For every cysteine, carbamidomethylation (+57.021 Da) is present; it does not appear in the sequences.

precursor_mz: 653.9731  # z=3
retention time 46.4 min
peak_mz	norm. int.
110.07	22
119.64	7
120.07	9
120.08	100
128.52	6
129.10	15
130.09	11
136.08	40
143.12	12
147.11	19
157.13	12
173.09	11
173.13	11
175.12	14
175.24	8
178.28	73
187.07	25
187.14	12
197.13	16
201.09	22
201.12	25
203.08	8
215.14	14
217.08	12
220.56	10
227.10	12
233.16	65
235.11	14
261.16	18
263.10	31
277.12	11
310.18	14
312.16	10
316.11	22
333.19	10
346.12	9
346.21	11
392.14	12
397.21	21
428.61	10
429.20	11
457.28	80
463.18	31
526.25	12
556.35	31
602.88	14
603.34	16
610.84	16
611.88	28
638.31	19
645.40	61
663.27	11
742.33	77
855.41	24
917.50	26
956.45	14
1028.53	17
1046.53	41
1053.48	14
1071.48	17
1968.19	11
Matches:
#1 FDEAIAELDTLSEESYK, probability 99%
PTMs: none
Theoretical neutral mass: 1958.8997 Da
Error: -1.1 ppm
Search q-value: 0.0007
Organism: Homo sapiens
Measured neutral mass: 1958.897 Da
Stretches of unproven order: F1-D2, I5-L8, S12-E13
Peak annotations:
147.11 → y1
310.18 → y2
397.21 → y3
526.25 → y4
742.33 → y6
855.41 → y7
956.45 → y8
1071.48 → y9
263.10 → b2
392.14 → b3
463.18 → b4
129.10 → y1-H2O
130.09 → y1-NH3
1053.48 → y9-H2O
235.11 → a2
316.11 → internal DEA
346.12 → internal SEE
429.20 → internal DEAI
120.08 → F immonium
136.08 → Y immonium

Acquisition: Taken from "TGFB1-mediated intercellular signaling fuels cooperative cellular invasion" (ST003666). The biological material was derived from Homo sapiens. The study asks how leader and follower cell subpopulations, isolated from a collectively invading cancer cell population by image-guided selection (SaGA), communicate during cooperative invasion. Conditioned media from the two subpopulations were compared by label-free proteomics to define differences in their secreted proteins. Recorded for this sample: material: conditioned medium; strain: follower subpopulation. Peptides were produced with trypsin as the protease. The measurements used Thermo Orbitrap Fusion Lumos Tribrid as the mass spectrometer and HCD for fragmentation.